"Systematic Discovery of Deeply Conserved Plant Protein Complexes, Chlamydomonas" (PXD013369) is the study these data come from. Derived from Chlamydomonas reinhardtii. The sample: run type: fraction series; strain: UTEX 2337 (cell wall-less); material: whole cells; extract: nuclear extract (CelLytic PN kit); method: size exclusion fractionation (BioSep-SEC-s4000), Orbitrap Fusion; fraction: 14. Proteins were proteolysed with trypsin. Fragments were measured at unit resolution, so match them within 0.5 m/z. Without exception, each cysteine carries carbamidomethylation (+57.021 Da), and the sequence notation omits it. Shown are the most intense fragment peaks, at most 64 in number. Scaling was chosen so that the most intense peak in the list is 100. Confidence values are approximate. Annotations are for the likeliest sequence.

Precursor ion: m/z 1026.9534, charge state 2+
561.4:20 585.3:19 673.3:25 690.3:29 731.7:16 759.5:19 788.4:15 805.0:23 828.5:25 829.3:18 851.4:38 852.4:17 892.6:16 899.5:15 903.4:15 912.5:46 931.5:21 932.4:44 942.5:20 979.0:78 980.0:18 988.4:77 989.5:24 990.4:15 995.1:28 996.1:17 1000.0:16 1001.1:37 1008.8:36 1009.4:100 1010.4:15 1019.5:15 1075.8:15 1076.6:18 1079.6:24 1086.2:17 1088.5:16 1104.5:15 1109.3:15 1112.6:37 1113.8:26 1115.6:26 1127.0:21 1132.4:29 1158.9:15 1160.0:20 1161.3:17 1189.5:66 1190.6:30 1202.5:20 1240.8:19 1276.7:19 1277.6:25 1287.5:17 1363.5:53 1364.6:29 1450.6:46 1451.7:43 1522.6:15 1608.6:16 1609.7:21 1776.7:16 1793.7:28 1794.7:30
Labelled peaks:
931.5	y9
988.4	y10
1132.4	y12
1189.5	y13
1450.6	y16
1608.6	y18
805.0	y18^2
912.5	y21^2
1793.7	b21
585.3	b7-H2O
1202.5	b15-NH3
1776.7	b21-NH3
673.3	b8-NH3 or y6-NH3
690.3	b8 or y6
903.4	b11-H2O or y21-H2O^2
1363.5	y15 or b17
989.5	y10+i
1190.6	y13+i
1451.7	y16+i
1794.7	b21+i
Putative peptide: QTSGASASSSGGSGPGSEADDIK
How sure: 0.99
Mass error: +2.1 ppm
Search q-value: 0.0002
Source protein: Uncharacterized protein (CHLRE_12g521050v5, A0A2K3D424)
Neutral mass: 2051.892 Da
Order not shown by the fragments: Q1-T2, S3-A5, S6-A7, G12-S13, P15-D21, I22-K23